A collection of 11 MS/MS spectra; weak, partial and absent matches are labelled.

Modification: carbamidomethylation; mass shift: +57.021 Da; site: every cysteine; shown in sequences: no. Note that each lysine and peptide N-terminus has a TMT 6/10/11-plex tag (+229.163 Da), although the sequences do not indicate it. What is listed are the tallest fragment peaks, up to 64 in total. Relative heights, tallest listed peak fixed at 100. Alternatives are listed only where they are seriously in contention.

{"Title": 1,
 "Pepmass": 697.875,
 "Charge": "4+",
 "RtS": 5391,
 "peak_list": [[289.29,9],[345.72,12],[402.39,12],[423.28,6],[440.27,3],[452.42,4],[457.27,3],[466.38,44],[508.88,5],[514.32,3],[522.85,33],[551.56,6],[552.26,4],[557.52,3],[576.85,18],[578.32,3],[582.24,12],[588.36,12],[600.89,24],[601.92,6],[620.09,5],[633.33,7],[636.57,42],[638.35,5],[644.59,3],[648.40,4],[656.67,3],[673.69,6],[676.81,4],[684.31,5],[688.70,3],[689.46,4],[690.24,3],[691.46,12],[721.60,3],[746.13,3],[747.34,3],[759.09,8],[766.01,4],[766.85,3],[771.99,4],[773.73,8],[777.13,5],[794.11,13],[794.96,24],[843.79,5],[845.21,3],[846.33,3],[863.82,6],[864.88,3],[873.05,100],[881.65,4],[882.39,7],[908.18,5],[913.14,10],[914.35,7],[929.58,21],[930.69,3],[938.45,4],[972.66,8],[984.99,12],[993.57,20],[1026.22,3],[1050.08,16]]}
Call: LPHLLQLPENYNTIFQYYHR (confidence 0.99)
Modifications: only the fixed ones | Molecular formula: C129[13C]4H195N32[15N]O33 | Bonds covered: 7 of 19 | From protein: E3 ubiquitin-protein ligase UBR3 (Ubr3, Q5U430)
Matched peaks: y4 at 638.35 | y13++ at 873.05 | y15++ at 993.57 | y16++ at 1050.08 | b2 at 440.27 | b3++ at 289.29 | b4++ at 345.72 | b5++ at 402.39 | b6++ at 466.38 | b7++ at 522.85 | y14++ or b14-H2O++ at 929.58

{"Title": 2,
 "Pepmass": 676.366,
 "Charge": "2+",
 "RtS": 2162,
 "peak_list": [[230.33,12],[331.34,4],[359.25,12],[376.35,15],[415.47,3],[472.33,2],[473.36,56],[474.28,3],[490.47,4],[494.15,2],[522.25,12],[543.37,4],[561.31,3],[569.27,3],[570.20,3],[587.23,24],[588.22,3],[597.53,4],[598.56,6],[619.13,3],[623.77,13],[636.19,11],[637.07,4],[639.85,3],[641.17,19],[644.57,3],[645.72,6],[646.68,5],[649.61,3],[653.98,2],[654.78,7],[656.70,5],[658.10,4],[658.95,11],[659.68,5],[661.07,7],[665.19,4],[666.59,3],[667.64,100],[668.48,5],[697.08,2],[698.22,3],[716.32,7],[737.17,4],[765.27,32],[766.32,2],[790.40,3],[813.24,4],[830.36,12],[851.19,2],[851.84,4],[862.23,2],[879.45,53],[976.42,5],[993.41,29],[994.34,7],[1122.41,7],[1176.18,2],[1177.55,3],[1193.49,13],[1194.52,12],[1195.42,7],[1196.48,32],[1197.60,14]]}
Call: EYNENPK (confidence 0.99)
Modifications: only the fixed ones | Molecular formula: C54[13C]8H96N12[15N]2O19 | Bonds covered: 6 of 6 | From protein: X-linked retinitis pigmentosa GTPase regulator (Rpgr, Q9R0X5)
Matched peaks: y1 at 376.35 | y2 at 473.36 | y3 at 587.23 | y4 at 716.32 | y5 at 830.36 | y6 at 993.41 | b2 at 522.25 | b3 at 636.19 | b4 at 765.27 | b5 at 879.45 | y3-H2O at 569.27 | y4-H2O at 698.22 | b3-NH3 at 619.13 | b5-NH3 at 862.23 | a2 at 494.15 | b1 or y1-NH3 at 359.25 | p-H2O++ at 667.64 | y2 isotope at 474.28 | y3 isotope at 588.22 | b3 isotope at 637.07 | b4 isotope at 766.32 | y6 isotope at 994.34

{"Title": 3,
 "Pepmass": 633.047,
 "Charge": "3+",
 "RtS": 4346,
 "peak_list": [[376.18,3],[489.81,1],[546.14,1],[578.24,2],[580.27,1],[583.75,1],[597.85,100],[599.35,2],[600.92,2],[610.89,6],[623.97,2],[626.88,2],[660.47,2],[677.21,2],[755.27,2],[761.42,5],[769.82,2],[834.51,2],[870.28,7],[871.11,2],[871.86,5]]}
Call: EVYKLEVSDK (confidence 0.90)
Modifications: only the fixed ones | Molecular formula: C78[13C]12H148N15[15N]3O25 | Bonds covered: 3 of 9 | From protein: Protocadherin Fat 3 (Fat3, Q8BNA6)
Matched peaks: y1 at 376.18 | y4 at 677.21 | y9++ at 769.82 | b6++ at 610.89

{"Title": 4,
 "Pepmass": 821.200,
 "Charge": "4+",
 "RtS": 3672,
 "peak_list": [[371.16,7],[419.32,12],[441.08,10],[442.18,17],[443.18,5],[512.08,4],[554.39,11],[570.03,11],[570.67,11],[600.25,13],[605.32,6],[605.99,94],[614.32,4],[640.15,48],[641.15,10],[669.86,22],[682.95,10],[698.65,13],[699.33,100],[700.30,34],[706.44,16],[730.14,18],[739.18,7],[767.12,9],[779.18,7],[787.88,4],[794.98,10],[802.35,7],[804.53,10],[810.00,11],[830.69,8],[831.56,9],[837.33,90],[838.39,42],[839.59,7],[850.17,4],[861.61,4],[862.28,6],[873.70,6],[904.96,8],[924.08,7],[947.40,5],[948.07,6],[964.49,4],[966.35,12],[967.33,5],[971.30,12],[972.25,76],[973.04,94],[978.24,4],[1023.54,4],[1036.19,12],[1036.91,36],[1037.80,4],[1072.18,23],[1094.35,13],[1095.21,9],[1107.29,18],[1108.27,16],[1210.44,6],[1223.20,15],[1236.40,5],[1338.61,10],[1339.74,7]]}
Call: TAVVVPQSQAQPATAPQAAAAQEPGIQAPVR (confidence 0.99)
Modifications: only the fixed ones | Molecular formula: C140[13C]4H238N41[15N]O45 | Bonds covered: 13 of 30 | From protein: AP2 associated kinase 1 (Aak1, A0A571BDM4)
Matched peaks: y3 at 371.16 | y4 at 442.18 | y8 at 837.33 | y8++ at 419.32 | y9 at 966.35 | y12 at 1236.40 | y16++ at 802.35 | y19++ at 924.08 | y20++ at 972.25 | y21++ at 1036.91 | y22++ at 1072.18 | b4 at 600.25 | b5 at 699.33 | b10 at 1210.44 | b10++ at 605.99 | b11 at 1338.61 | b11++ at 669.86 | b14++ at 804.53 | b19++ at 1023.54 | b23++ at 1223.20 | y10 or b21++ at 1094.35 | y4 isotope at 443.18 | b5 isotope at 700.30 | y8 isotope at 838.39 | y9 isotope at 967.33 | b11 isotope at 1339.74

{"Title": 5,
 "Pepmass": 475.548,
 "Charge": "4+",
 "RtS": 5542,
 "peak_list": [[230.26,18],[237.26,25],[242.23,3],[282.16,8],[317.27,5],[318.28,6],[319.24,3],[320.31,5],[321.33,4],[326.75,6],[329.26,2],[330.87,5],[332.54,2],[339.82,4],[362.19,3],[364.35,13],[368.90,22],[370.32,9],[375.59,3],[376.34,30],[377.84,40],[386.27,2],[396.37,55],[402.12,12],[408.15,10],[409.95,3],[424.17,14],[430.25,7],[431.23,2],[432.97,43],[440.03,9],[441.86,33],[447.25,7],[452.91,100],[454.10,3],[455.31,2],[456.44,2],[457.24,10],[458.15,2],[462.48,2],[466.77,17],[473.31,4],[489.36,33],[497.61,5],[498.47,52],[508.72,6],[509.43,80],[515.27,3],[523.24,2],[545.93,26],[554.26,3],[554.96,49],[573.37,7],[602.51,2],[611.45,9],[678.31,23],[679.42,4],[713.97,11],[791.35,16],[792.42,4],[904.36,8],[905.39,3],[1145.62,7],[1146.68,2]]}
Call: ALTYLLLQPPSPK (confidence 0.99)
Modifications: only the fixed ones | Molecular formula: C85[13C]8H153N17[15N]2O22 | Bonds covered: 9 of 12 | From protein: WD repeat-containing protein 7 (Wdr7, Q920I9)
Matched peaks: y1 at 376.34 | y2 at 473.31 | y2++ at 237.26 | y4++ at 329.26 | y5++ at 377.84 | y6++ at 441.86 | y7++ at 498.47 | y8++ at 554.96 | y9++ at 611.45 | b3 at 515.27 | b4 at 678.31 | b5 at 791.35 | b6 at 904.36 | b6++ at 452.91 | b7++ at 509.43 | b8 at 1145.62 | b8++ at 573.37 | b11++ at 713.97 | y7-H2O++ at 489.36 | y8-H2O++ at 545.93 | a2 at 386.27 | b5++ or b2-H2O at 396.37 | b4 isotope at 679.42 | b5 isotope at 792.42 | b6 isotope at 905.39 | b8 isotope at 1146.68

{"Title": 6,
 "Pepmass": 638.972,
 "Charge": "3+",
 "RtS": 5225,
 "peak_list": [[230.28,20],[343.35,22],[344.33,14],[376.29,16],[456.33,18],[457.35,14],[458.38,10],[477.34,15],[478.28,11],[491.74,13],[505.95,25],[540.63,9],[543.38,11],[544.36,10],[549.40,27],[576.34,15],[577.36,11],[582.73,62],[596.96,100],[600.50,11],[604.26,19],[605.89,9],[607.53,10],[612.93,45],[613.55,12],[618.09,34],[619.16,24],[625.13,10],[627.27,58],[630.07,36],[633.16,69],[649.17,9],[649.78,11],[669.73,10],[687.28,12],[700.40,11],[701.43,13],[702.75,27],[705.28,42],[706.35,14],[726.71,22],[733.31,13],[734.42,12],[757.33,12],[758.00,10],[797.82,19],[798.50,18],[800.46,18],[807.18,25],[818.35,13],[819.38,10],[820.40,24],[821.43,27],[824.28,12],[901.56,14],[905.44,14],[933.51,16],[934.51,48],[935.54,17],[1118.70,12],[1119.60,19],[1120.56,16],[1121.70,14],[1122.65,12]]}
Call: DYSNDWSLSDTVQR (confidence 0.90)
Modifications: only the fixed ones | Molecular formula: C79[13C]4H124N21[15N]O30 | Bonds covered: 7 of 13 | From protein: Spermatogenesis-defective protein 39 homolog (Vipas39, Q8BGQ1)
Matched peaks: y5 at 618.09 | y6 at 705.28 | y7 at 818.35 | y8 at 905.44 | y10++ at 604.26 | b5 at 824.28 | b7++ at 549.40 | b8++ at 605.89 | b11++ at 757.33 | b8-H2O++ at 596.96 | p-H2O+++ at 633.16 | y6 isotope at 706.35

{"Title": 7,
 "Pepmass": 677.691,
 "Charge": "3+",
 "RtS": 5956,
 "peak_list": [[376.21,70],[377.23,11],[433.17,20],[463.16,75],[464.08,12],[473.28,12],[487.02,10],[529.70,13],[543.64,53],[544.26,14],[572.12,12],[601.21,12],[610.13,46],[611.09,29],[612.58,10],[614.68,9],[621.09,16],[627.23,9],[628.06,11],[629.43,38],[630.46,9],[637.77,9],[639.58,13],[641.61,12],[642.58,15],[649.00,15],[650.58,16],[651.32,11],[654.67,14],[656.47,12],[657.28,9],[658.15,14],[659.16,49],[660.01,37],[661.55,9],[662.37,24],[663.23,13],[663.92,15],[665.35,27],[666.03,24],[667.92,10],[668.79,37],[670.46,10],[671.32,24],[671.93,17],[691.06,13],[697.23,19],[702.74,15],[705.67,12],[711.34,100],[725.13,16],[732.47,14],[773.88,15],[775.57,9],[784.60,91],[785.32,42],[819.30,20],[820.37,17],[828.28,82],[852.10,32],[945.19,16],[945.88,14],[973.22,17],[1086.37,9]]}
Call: SNLENWIGDYFSK (confidence 0.99)
Modifications: only the fixed ones | Molecular formula: C88[13C]8H141N19[15N]2O27 | Bonds covered: 7 of 12 | From protein: Cytoplasmic dynein 2 heavy chain 1 (Dync2h1, Q45VK7)
Matched peaks: y1 at 376.21 | y2 at 463.16 | y3 at 610.13 | y6 at 945.19 | y6++ at 473.28 | y7++ at 529.70 | b6 at 973.22 | b6++ at 487.02 | b7 at 1086.37 | b7++ at 543.64 | b8++ at 572.12 | b9++ at 629.43 | b10++ at 711.34 | b11++ at 784.60 | b12++ at 828.28 | y1 isotope at 377.23 | y2 isotope at 464.08

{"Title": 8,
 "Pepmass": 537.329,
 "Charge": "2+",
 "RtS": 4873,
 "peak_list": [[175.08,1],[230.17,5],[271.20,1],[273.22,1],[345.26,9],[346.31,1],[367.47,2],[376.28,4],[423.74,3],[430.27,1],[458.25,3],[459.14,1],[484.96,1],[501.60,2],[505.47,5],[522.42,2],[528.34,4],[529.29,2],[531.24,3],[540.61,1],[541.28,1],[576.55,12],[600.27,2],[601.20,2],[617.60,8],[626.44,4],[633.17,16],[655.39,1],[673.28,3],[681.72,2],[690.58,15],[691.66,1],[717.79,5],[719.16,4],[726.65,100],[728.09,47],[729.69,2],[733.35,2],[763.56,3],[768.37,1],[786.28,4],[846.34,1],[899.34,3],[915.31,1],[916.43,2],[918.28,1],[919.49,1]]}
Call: DNTLLLR (confidence 0.35) or DGALSLLR (confidence 0.20)
Matched peaks for the first candidate: b1 at 345.26 | b4 at 673.28 | b5 at 786.28 | b6 at 899.34 | p-H2O++ at 528.34

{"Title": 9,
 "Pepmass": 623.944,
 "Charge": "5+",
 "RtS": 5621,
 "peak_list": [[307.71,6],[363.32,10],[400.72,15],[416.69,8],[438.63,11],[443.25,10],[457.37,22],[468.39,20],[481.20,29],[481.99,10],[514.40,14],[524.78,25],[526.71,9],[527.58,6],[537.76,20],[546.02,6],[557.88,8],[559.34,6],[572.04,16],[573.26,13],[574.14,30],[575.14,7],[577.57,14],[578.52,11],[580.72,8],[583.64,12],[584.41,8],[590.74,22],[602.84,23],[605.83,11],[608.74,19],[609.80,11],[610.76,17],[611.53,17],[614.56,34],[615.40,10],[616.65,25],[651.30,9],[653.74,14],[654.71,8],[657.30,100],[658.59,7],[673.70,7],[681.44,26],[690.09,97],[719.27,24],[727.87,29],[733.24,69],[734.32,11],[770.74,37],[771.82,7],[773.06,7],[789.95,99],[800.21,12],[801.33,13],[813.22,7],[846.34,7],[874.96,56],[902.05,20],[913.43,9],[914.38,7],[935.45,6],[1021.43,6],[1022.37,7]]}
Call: VFTTQELVQAFTHAPAALEADRGGK (confidence 0.99)
Modifications: only the fixed ones | Molecular formula: C134[13C]8H225N35[15N]2O41 | Bonds covered: 7 of 24 | From protein: Activator of 90 kDa heat shock protein ATPase homolog 1 (Ahsa1, Q8BK64)
Matched peaks: y6++ at 416.69 | y8++ at 537.76 | y16+++ at 614.56 | y18+++ at 690.09 | y20+++ at 770.74 | b6 at 935.45 | b14++ at 902.05 | b17++ at 1021.43 | b3-H2O at 559.34 | y17+++ or y11++ at 657.30

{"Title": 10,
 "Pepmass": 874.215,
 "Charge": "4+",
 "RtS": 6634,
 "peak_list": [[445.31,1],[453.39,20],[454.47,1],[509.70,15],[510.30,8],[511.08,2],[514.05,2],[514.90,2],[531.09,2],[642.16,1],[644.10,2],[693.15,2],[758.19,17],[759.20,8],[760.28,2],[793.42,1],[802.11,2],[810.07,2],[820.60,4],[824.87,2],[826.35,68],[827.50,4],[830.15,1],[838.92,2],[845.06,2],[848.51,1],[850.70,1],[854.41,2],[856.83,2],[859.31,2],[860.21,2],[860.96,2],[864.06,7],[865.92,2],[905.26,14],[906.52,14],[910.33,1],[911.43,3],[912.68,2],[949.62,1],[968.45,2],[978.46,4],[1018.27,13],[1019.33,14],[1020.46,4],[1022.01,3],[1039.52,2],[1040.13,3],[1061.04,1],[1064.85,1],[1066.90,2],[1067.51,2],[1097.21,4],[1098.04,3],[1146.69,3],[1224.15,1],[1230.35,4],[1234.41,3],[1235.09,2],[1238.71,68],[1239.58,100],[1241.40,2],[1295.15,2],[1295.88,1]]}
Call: SVDLNFLPSVDPETVLQTGHELLSELQQR (confidence 0.90)
Modifications: only the fixed ones | Molecular formula: C151[13C]4H250N39[15N]O51 | Bonds covered: 6 of 28 | From protein: SEC14 domain and spectrin repeat-containing protein 1 (Sestd1, Q80UK0)
Matched peaks: y14++ at 826.35 | y20++ at 1146.69 | y22++ at 1238.71 | b5 at 758.19 | b6 at 905.26 | b6++ at 453.39 | b7 at 1018.27 | b7++ at 509.70 | b16++ at 978.46 | y10-H2O at 1234.41 | b5 isotope at 759.20

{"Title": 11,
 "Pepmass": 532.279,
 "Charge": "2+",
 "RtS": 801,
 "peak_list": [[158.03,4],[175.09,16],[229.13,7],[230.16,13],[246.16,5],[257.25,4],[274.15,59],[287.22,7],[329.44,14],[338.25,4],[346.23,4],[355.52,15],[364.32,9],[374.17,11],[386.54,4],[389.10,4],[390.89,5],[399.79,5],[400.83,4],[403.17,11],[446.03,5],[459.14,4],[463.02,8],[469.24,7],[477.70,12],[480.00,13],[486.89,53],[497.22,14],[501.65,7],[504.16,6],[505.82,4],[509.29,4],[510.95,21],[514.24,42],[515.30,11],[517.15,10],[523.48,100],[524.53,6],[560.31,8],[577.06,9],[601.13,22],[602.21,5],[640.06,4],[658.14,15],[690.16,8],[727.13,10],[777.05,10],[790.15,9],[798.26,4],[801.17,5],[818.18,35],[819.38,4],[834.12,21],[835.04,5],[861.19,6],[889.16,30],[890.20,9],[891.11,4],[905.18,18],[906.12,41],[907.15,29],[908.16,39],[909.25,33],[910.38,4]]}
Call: GSLNGCAR (confidence 0.99)
Modifications: only the fixed ones | Molecular formula: C39[13C]4H75N14[15N]O14S | Bonds covered: 7 of 7 | From protein: Dyslexia-associated protein KIAA0319 homolog (Kiaa0319, Q5SZV5)
Matched peaks: y1 at 175.09 | y4 at 463.02 | y5 at 577.06 | y6 at 690.16 | y7 at 777.05 | b2 at 374.17 | b3 at 486.89 | b4 at 601.13 | b5 at 658.14 | b6 at 818.18 | b7 at 889.16 | y1-NH3 at 158.03 | y4-NH3 at 446.03 | b3-H2O at 469.24 | b5-H2O at 640.06 | b6-NH3 at 801.17 | a3 at 459.14 | p-H2O++ at 523.48 | b4 isotope at 602.21 | b6 isotope at 819.38 | b7 isotope at 890.20

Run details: Sample from Mus musculus. Proteins were subjected to digestion with trypsin. Acquired with CID fragmentation. Fragment m/z values are accurate only to about 0.5.